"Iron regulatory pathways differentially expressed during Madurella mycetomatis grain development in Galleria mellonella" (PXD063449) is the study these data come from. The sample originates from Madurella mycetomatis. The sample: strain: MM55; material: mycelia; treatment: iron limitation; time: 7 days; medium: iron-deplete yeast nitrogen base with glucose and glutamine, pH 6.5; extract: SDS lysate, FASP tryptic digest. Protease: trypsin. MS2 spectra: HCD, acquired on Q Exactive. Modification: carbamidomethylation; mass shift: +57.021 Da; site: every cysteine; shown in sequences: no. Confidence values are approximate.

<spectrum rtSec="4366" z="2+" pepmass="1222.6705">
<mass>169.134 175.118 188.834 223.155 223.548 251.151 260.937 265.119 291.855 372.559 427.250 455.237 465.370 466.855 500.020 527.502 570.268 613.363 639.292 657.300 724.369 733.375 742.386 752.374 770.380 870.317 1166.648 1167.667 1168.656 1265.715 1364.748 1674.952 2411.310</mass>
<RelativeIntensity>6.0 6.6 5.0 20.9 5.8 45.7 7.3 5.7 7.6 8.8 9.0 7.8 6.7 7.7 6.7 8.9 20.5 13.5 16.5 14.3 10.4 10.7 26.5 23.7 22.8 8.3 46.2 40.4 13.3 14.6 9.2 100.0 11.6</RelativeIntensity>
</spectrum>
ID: HLGFDSIPVNVVPITQNPVIER [highly likely]
Monoisotopic mass: 2443.3223 Da
Explained intensity: 67%
Protein match: 40S ribosomal protein S17 (MMYC01_209231, A0A175VUW6)
Protein positions: 114-135
Protein's organism: Madurella mycetomatis
Identified fragments: 175.118: y1+, 223.155: a2+, 251.151: b2+, 455.237: b4+, 570.268: b5+, 613.363: y5+, 639.292: b6-H2O+, 657.300: b6+, 742.386: a7+, 752.374: b7-H2O+, 770.380: b7+, 1166.648: y10+, 1265.715: y11+, 1674.952: y15+